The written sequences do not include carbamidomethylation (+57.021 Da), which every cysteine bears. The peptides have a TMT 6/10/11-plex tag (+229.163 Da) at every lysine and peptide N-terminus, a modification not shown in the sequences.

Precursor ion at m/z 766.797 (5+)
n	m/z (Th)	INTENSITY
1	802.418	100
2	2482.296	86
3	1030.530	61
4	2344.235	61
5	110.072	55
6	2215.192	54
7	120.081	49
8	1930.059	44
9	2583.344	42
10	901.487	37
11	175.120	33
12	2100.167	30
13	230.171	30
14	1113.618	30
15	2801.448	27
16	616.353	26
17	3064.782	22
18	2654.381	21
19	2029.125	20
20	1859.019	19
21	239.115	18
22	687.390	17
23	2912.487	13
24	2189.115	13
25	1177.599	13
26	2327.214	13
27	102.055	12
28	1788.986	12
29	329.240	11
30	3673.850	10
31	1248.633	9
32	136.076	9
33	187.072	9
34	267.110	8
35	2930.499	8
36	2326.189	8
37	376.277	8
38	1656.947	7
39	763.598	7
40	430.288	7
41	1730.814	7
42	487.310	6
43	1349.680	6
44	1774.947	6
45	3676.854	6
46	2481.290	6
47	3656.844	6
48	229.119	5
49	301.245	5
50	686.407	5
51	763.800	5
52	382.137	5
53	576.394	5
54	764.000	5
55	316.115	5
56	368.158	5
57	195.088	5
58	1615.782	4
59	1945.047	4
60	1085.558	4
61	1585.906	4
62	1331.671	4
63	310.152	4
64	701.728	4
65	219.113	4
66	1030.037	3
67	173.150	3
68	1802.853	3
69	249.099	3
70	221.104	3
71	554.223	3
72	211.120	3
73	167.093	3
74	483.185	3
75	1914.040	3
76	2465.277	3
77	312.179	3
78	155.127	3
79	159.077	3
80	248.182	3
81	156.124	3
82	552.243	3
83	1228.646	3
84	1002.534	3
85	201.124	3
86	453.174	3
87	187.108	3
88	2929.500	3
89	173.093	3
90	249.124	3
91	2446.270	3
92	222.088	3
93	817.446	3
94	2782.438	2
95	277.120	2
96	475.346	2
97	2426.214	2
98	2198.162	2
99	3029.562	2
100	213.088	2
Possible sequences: {"VTGEADVEFATHEDAVAAMAKDKANMQHR": "very strong"}
Molecular formula: C155[13C]12H268N43[15N]3O52S2; Calculated mass: 3828.9496 Da; Intensity explained: 71%; Cleavages seen: 23 of 28
Interpreted peaks:
102.06  immonium E
110.07  immonium H
120.08  immonium F
159.08  TG internal
173.09  AT internal
175.12  y1
187.07  GE internal
201.12  VE-CO internal
211.12  TH-CO internal
219.11  FA internal
221.10  TH-H2O internal
229.12  VE internal
230.17  whole tag
239.12  TH internal
249.10  HE-H2O internal
249.12  EF-CO internal
267.11  HE internal
277.12  EF internal
301.25  a1
310.15  ATH internal
312.18  y2
316.12  EAD internal
329.24  b1
368.16  THE internal
382.14  HED internal
430.29  b2
453.17  HEDA internal
483.19  THED internal
487.31  b3
616.35  b4
687.39  b5
802.42  b6
901.49  b7
1002.53  a8
1030.53  b8
1113.62  y7
1177.60  b9
1228.65  y8
1248.63  b10
1331.67  b11-H2O
1349.68  b11
1585.91  y9
1615.78  b13
1656.95  y10
1730.81  b14
1859.02  y12
1930.06  y13
2029.13  y14
2100.17  y15
2198.16  y16-NH3
2215.19  y16
2327.21  y17-NH3
2344.24  y17
2481.29  y18
2782.44  y21-H2O
2912.49  y22-NH3
2929.50  y22
2930.50  y22 isotope

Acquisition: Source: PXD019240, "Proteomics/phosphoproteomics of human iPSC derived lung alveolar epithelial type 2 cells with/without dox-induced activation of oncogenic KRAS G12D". The sample was prepared from Homo sapiens. Tryptic digestion, TMT 10-plex labelling of eight samples, pooling, basic reversed-phase HPLC into 12 fractions; each fraction analysed directly for proteome and after phosphopeptide enrichment; HCD on Q Exactive HF-X; MaxQuant/Andromeda peak lists. Recorded for this sample: strain: iPSC line with NKX2-1 GFP and SFTPC tdTomato reporters; material: iPSC-derived alveolar epithelial type 2 cells; genotype: doxycycline-inducible KRAS G12D in AAVS1; extract: whole proteome; tmt mix: doxycycline vs vehicle. Peptides were produced with trypsin as the protease. MS used: Q Exactive HF-X. Note that fragments of known charge are reported as if singly charged.